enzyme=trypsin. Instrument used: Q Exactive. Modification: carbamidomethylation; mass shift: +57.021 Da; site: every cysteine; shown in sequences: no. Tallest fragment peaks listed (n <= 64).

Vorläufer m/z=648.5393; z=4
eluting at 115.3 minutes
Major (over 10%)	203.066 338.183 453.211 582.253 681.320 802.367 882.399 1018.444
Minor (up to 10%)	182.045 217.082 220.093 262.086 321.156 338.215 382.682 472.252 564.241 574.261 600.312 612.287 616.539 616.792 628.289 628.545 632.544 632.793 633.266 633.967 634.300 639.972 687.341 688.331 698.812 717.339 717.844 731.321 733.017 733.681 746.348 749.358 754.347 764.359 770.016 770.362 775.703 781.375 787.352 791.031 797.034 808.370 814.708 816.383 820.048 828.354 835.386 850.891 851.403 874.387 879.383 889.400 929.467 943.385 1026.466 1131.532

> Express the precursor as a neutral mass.
2590.128 Da, from (m/z − 1.00728) × 4.

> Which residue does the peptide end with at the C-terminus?
Arginine [R].

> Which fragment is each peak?
203.066 (b2) | 217.082 (int. SE) | 262.086 (int. NM[Oxidation]) | 321.156 (y2-NH3) | 338.183 (y2) | 453.211 (y3) | 472.252 (int. SRLD) | 564.241 (y4-H2O) | 574.261 (b5) | 582.253 (y4) | 632.544 (parent-CH4SO++++) | 632.793 (parent-CH4SO++++ isotope) | 681.320 (y5) | 687.341 (b6) | 754.347 (y18+++) | 764.359 (y6-CH4SO) | 787.352 (y12++) | 797.034 (y19+++) | 802.367 (b7) | 816.383 (b14-NH3++) | 828.354 (y6) | 879.383 (y7-CH4SO) | 882.399 (b15++) | 889.400 (b8) | 943.385 (y7) | 1018.444 (b9) | 1131.532 (b10)

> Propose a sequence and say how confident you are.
{"SDQSRLDSELKNM[Oxidation]QDM[Oxidation]VEDYR": "99%"}